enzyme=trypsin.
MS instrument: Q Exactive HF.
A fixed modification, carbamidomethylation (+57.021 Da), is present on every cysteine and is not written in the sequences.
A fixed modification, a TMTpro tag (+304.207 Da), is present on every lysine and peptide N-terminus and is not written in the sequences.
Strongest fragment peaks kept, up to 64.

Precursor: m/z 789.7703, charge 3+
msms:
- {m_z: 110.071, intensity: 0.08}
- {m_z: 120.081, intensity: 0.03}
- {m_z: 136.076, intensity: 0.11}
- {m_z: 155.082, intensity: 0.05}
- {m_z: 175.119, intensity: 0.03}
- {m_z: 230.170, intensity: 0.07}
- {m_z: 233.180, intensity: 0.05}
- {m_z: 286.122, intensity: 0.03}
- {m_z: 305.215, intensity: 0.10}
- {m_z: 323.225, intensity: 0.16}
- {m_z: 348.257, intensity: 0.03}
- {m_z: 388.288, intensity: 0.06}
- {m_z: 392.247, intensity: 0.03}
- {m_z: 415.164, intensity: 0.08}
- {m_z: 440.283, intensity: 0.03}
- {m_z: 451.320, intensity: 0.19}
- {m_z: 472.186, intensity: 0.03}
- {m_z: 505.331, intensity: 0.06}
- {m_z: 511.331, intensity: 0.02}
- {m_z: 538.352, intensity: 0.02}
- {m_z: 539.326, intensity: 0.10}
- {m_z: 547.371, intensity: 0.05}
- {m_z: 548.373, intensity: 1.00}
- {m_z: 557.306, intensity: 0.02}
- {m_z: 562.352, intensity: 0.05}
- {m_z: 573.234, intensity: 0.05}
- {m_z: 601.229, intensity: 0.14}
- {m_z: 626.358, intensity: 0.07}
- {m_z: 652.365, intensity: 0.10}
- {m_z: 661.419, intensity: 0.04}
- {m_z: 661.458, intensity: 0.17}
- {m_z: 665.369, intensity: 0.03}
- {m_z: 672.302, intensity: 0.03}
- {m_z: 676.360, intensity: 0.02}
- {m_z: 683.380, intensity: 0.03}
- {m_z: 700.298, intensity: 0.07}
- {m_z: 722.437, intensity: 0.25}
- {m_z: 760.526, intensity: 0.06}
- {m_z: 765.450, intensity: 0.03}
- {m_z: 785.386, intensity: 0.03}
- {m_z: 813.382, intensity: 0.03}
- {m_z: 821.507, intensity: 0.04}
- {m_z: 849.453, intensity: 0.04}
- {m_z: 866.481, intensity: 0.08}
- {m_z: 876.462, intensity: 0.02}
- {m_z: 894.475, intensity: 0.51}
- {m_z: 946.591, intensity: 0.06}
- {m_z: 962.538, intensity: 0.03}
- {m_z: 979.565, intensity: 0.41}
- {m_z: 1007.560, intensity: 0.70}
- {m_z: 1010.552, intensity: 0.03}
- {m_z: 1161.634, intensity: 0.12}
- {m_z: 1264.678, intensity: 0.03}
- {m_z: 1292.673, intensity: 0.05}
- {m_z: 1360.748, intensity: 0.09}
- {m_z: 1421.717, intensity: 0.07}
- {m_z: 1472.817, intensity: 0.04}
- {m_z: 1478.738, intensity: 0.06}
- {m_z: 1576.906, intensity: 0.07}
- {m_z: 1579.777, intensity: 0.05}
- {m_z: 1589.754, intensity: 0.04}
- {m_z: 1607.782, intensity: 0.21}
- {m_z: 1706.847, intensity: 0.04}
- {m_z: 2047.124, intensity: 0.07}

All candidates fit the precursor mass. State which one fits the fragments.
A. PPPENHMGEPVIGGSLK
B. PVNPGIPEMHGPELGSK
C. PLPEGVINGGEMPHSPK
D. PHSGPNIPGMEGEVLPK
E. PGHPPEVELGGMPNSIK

Answer: D (PHSGPNIPGMEGEVLPK). Totals of matched b and y ions: 1 for A, 2 for B, 2 for C, 17 for D and 1 for E.

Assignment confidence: secure, 99%
Labelled peaks: 548.373 [y2]; 1007.560 [b7]; 894.475 [b6]; 979.565 [a7]; 1607.782 [b13]; 451.320 [y1]; 661.458 [y3]; 601.229 [int. PGMEGE]; 1161.634 [b9]; 305.215 [whole tag]; 539.326 [b2]; 1360.748 [y10]; 415.164 [int. PGME]; 110.071 [imm. H]; 866.481 [a6]; 626.358 [b3]; 1421.717 [b11]; 760.526 [y4]; 946.591 [y6]; 1478.738 [b12]; 155.082 [int. GP]; 1292.673 [b10]; 1579.777 [a13]; 1706.847 [b14]; 472.186 [int. PGMEG]; 665.369 [b4-H2O]; 286.122 [int. PGM]; 683.380 [b4]; 1264.678 [a10]; 511.331 [a2]; 876.462 [b6-H2O]